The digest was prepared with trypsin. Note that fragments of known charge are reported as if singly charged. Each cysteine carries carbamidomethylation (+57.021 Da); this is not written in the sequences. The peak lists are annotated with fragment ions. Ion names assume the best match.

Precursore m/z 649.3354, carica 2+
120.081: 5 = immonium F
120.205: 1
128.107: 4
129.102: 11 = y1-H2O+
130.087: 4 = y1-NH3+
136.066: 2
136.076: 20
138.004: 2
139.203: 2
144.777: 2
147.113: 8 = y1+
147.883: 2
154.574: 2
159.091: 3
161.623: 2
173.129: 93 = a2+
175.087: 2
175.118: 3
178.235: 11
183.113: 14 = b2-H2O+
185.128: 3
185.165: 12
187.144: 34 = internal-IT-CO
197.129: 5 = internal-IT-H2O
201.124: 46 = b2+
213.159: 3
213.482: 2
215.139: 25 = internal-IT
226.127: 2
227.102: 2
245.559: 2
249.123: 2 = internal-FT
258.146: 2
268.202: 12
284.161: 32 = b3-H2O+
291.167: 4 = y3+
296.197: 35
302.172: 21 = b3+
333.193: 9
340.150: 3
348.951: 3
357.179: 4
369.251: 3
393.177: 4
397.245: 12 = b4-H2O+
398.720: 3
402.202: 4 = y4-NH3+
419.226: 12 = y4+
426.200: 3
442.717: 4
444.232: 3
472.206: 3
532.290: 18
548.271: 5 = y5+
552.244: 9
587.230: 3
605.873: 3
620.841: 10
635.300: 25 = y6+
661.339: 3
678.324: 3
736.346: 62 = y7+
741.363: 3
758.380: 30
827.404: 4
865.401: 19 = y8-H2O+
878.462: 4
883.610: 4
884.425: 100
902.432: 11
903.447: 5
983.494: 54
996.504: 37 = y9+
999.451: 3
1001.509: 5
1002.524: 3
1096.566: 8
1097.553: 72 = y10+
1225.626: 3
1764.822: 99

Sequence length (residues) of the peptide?
A total of 12 residues.

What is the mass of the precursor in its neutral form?
That works out to 1296.656 Da: (m/z − 1.00728) × 2.

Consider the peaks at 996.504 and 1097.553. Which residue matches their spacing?
The peaks are 101.049 apart, matching threonine (T) with residue mass 101.048.

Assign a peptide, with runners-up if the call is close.
1. SITLFTSEQGSK [0.99]

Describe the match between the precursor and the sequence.
Theory gives m/z 649.3353; the error is then +0.1 ppm.

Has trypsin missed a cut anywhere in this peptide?
The peptide contains none.

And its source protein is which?
protein kinase C (LOC118275672, A0A9R0DDQ4, Spodoptera frugiperda), residues 427 to 438; the same sequence is also encoded elsewhere (other genes: 2).